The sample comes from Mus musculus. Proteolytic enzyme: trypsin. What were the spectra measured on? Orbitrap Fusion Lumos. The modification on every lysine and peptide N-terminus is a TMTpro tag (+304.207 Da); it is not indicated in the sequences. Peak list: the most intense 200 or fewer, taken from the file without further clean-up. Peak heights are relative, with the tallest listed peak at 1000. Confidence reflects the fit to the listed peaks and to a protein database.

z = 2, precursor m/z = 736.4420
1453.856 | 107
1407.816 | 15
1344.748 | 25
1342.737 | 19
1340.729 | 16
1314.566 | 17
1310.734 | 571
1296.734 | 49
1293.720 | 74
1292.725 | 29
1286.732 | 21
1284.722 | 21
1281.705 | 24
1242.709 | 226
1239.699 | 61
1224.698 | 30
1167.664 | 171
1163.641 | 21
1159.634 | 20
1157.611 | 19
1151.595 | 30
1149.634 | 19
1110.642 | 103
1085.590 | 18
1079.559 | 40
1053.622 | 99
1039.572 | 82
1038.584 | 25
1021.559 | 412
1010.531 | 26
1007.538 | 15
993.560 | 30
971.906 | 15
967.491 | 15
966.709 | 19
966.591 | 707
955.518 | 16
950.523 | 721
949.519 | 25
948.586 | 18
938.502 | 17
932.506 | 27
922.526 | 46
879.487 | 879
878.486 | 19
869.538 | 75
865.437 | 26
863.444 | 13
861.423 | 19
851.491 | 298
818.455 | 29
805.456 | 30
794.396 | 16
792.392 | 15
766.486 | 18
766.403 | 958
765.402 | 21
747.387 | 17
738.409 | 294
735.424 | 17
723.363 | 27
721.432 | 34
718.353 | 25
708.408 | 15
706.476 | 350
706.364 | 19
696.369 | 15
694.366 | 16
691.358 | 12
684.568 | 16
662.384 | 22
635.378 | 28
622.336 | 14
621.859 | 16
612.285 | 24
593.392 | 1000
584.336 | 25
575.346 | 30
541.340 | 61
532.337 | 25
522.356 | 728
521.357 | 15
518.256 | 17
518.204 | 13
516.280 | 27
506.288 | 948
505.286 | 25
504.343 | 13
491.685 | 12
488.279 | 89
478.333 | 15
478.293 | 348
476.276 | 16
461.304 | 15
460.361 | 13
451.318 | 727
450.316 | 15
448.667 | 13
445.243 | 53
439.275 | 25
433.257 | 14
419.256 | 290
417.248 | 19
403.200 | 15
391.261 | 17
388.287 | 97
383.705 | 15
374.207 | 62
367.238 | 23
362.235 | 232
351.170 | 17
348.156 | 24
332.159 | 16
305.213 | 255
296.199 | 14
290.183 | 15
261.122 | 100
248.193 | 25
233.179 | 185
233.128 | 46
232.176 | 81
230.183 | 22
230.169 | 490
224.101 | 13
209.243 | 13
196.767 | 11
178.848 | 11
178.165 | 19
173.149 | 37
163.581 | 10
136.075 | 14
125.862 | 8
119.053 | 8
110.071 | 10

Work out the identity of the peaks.
451.318: y1
522.356: y2
593.392: y3
706.476: y4
869.538: y5
966.591: y6
1053.622: y7
1110.642: y8
362.235: b1
419.256: b2
506.288: b3
766.403: b5
879.487: b6
950.523: b7
1021.559: b8
504.343: y2-18
488.279: b3-18
932.506: b7-18
391.261: a2
478.293: a3
738.409: a5
851.491: a6
922.526: a7
993.560: a8
233.128: internal PY-28
261.122: internal PY
348.156: internal SPY
374.207: internal PYI
445.243: internal PYIA
516.280: internal PYIAA
136.075: imm. Y
305.213: cleaved tag

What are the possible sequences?
1. GGSPYIAAK	99%

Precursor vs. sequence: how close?
The m/z should be 736.4419 in theory, so the error is +0.2 ppm.

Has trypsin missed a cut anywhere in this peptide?
Missed cleavages: none.

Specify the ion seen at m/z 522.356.
m/z 522.356 represents y2, namely the last 2 residues (AK), charge 1+.

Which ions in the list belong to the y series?
y1, y2, y3, y4, y5, y6, y7 and y8.